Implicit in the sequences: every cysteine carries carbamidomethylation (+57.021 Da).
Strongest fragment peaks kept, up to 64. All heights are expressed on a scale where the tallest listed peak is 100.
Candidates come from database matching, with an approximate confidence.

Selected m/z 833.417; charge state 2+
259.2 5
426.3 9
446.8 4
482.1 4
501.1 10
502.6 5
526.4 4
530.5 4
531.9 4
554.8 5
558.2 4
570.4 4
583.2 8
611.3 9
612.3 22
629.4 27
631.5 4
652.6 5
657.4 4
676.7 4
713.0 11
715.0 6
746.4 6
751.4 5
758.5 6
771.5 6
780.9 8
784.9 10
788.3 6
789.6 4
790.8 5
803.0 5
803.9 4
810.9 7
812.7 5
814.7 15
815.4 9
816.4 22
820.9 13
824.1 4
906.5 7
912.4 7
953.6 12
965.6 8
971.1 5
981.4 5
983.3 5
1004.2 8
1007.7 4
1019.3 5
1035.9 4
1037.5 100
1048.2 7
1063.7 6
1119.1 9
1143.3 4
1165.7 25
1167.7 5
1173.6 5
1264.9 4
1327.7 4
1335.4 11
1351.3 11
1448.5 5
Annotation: 1037.5 y(9) | 1165.7 y(10) +Q | 583.2 y(10)++ | 501.1 b(5) | 629.4 b(6) +Q | 1335.4 b(12) | 426.3 y(4)-H2O | 611.3 b(6)-H2O | 612.3 y(6)-H2O or b(6)-NH3
Top candidate: GAADWQPYFDALLAK, high, 90%
Modifications: none | Theoretical neutral mass: 1664.8199 Da | Share of listed intensity explained: 39% | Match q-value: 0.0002 | Precursor neutral mass: 1664.819 Da | Order not fixed by the main ion series: G1-W5, P7-L12, L13-K15

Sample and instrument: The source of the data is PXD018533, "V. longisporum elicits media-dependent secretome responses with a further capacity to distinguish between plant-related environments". Sample: Verticillium longisporum. Recorded for this sample: strain: Vl43; material: culture supernatant (exoproteome); medium: simulated xylem medium; time: 4 days in test medium after 4 days pre-culture. Proteins were digested with trypsin. Run on LTQ Orbitrap Velos, fragmented with CID. Expect fragment mass errors of up to 0.5 m/z.